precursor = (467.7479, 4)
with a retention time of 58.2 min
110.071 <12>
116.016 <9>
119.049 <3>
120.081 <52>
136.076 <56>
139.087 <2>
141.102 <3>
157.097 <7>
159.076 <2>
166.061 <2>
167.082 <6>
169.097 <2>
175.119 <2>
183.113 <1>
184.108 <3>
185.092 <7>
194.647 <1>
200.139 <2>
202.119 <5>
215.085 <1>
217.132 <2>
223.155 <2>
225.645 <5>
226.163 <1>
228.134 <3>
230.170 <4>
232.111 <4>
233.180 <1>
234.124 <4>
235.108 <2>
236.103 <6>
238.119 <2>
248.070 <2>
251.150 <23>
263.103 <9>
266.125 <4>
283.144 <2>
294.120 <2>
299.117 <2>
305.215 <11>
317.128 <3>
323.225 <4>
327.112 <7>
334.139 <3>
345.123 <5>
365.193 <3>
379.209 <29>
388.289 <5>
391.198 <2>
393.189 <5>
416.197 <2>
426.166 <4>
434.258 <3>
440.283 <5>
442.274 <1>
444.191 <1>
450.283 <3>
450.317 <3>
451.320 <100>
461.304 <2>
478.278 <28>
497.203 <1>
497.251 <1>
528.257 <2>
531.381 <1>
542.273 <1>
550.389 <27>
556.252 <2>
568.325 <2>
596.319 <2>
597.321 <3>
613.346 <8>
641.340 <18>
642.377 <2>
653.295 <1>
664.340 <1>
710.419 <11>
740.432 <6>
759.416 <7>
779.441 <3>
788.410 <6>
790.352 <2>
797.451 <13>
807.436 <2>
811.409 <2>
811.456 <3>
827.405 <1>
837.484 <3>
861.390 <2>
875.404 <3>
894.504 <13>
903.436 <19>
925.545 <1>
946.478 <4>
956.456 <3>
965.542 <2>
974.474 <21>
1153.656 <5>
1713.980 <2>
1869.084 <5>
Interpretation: LHQVYFDAPSC(+57.02)VK(+304.21)
P(correct): 0.99
Molecular formula: C79[13C]7H131N19[15N]2O23S
Error: +0.1 ppm
Share of listed intensity explained: 77%
Protein's organism: Rattus norvegicus
Precursor neutral mass: 1866.962 Da
Order not fixed by the main ion series: L1-H2
Explained peaks: imm H = 110.071, imm F = 120.081, imm Y = 136.076, internal AP-CO = 141.102, internal PS-CO = 157.097, internal PS-H2O = 167.082, internal AP = 169.097, internal PS = 185.092, internal QV-CO = 200.139, a2 = 223.155, y1²⁺ = 226.163, internal QV = 228.134, internal FD-CO = 235.108, internal SC(+57.02) = 248.070, b2 = 251.150, internal FD = 263.103, internal HQ = 266.125, whole tag = 305.215, internal PSC(+57.02)-H2O = 327.112, internal FDA = 334.139, internal PSC(+57.02) = 345.123, internal HQV = 365.193, b3 = 379.209, internal QVY = 391.198, internal YFD = 426.166, internal PSC(+57.02)V = 444.191, a4 = 450.283, y1 = 451.320, b4 = 478.278, internal YFDA = 497.203, internal HQVY = 528.257, y2 = 550.389, a5 = 613.346, b5 = 641.340, y3 = 710.419, y4-H2O = 779.441, b6 = 788.410, y4 = 797.451, y5 = 894.504, b7 = 903.436, a8 = 946.478, b8-H2O = 956.456, y6 = 965.542, b8 = 974.474

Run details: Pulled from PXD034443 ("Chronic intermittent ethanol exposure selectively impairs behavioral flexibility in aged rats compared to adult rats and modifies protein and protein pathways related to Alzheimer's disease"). The origin of the sample is Rattus norvegicus. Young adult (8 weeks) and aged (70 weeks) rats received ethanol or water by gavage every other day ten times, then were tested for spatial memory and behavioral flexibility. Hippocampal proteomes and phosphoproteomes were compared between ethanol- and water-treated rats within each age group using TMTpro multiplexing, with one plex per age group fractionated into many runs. Sample details: material: hippocampus; time: young adult (8 weeks old at start); tmt mix: ethanol gavage and water gavage rats; fraction: 1. The proteins were cleaved with trypsin. Instrument: Q Exactive HF.